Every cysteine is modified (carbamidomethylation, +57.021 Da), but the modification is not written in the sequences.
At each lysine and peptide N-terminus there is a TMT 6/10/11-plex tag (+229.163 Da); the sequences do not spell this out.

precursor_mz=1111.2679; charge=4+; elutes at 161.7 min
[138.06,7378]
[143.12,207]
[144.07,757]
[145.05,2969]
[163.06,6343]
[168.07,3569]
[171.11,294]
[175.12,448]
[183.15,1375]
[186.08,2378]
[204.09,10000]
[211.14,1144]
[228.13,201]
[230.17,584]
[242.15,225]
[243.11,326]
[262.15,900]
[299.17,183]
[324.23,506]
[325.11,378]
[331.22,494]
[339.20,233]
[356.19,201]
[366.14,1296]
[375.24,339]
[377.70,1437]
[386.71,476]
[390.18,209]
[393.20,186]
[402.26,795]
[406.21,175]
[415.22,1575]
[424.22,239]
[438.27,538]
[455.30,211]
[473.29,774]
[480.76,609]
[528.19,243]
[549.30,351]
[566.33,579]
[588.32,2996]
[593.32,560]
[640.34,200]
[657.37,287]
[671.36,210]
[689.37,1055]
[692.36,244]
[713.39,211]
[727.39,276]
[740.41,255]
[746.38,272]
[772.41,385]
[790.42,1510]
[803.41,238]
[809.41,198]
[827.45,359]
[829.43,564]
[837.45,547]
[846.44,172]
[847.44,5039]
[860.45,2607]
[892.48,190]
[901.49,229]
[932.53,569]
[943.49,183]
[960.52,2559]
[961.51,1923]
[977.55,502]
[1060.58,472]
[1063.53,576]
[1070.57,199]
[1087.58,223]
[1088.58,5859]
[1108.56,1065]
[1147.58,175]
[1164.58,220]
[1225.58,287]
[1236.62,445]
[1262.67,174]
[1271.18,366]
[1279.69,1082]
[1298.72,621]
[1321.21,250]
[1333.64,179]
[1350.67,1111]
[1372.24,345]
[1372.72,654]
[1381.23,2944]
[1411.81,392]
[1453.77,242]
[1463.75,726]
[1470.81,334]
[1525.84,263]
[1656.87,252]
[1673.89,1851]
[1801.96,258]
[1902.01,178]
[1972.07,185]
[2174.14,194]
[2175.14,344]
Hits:
  TAADTTGLQPILNQFTPANISR, glycosylated (about 1882 Da of glycan, composition uncertain), taking the precursor as the M+2 isotope peak 90%
Ion assignments: HexNAc fragment oxonium at 138.06, internal-GL-CO at 143.12, HexNAc fragment oxonium at 144.07, HexNAc-2H2O oxonium at 168.07, internal-GL at 171.11, y1 at 175.12, internal-PI-CO at 183.15, HexNAc-H2O oxonium at 186.08, HexNAc oxonium at 204.09, internal-PI at 211.14, internal-LN at 228.13, intact tag at 230.17, internal-LQ at 242.15, internal-NQ at 243.11, y2 at 262.15, internal-GLQ at 299.17, internal-PIL at 324.23, b1 at 331.22, internal-LQP at 339.20, internal-LNQ at 356.19, HexHexNAc oxonium at 366.14, y3 at 375.24, internal-NQF at 390.18, b2 at 402.26, internal-PILN at 438.27, b3 at 473.29, Hex2HexNAc oxonium at 528.19, internal-PILNQ at 566.33, b4 at 588.32, y6-NH3 at 640.34, y6 at 657.37, b5-H2O at 671.36, b5 at 689.37, internal-PILNQF at 713.39, y13-NH3^2+ at 727.39, y7-H2O at 740.41, b6-H2O at 772.41, b6 at 790.42, b7-H2O at 829.43, b7 at 847.44, a8 at 932.53, b8 at 960.52, a9 at 1060.58, b9-H2O at 1070.57, b9 at 1088.58, y10 at 1147.58, Y0^2+ at 1279.69, b11 at 1298.72, Y1^2+ at 1381.23, b12 at 1411.81, y13-NH3 at 1453.77, y13 at 1470.81, b13 at 1525.84, b16 at 1902.01

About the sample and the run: This sample is of Homo sapiens origin. Cryo-pulverized tissue lysed in 8 M urea, reduced, alkylated, LysC/trypsin digested, TMT 10-plex labelled, high-pH reversed-phase fractionated (24 fractions), nanoLC C18 50 cm, 180 min gradient, Q Exactive DDA HCD. The protease used was trypsin. The mass spectrometer used was Q Exactive, with HCD as the fragmentation method.